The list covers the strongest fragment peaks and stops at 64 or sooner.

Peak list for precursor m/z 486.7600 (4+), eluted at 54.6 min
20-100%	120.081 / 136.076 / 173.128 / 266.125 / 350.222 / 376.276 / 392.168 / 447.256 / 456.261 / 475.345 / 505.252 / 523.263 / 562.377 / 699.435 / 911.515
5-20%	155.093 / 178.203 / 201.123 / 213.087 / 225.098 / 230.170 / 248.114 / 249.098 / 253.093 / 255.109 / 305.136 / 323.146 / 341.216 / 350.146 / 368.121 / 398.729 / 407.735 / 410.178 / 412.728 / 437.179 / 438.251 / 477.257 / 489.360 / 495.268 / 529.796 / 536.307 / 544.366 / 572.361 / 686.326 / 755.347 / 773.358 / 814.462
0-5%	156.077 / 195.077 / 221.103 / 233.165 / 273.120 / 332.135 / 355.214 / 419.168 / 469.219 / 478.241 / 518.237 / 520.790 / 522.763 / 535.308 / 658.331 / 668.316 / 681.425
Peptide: HQGSLYSLFPDHSVK[TMT6plex] (prob. 0.99)
PTMs: a TMT 6/10/11-plex tag on K15
Precursor error: +0.3 ppm
Cleavages seen: 13 of 14
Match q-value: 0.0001
Source protein: Regucalcin (Rgn, Q64374)
Position in protein: 130-144
Taxon: Mus musculus
Observed mass: 1943.011 Da
Order taken from the database: H1-Q2
Annotation: 376.276 -> y1, 475.345 -> y2, 562.377 -> y3, 699.435 -> y4, 350.222 -> y4^2+, 814.462 -> y5, 407.735 -> y5^2+, 911.515 -> y6, 456.261 -> y6^2+, 529.796 -> y7^2+, 266.125 -> b2, 323.146 -> b3, 410.178 -> b4, 523.263 -> b5, 686.326 -> b6, 773.358 -> b7, 544.366 -> y3-H2O, 681.425 -> y4-H2O, 341.216 -> y4-H2O^2+, 398.729 -> y5-H2O^2+, 447.256 -> y6-H2O^2+, 520.790 -> y7-H2O^2+, 248.114 -> b2-H2O, 249.098 -> b2-NH3, 305.136 -> b3-H2O, 392.168 -> b4-H2O, 505.252 -> b5-H2O, 668.316 -> b6-H2O, 755.347 -> b7-H2O, 495.268 -> a5, 658.331 -> a6, 173.128 -> int. SL-CO, 201.123 -> int. SL, 213.087 -> int. PD, 225.098 -> int. HS, 253.093 -> int. DH, 255.109 -> int. QGS-H2O, 273.120 -> int. QGS, 350.146 -> int. PDH, 437.179 -> int. PDHS, 120.081 -> imm. F, 136.076 -> imm. Y, 230.170 -> tag ion

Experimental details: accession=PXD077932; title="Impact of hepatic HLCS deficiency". The sample originates from Mus musculus. Sample conditions: run type: fraction series; material: liver; genotype: Hlcs floxed; time: 24 h fasted; tmt mix: eGFP-injected control and iCre-injected Hlcs liver knockout; fraction: 6. Digestion: trypsin. Instrument: Orbitrap Fusion Lumos, HCD.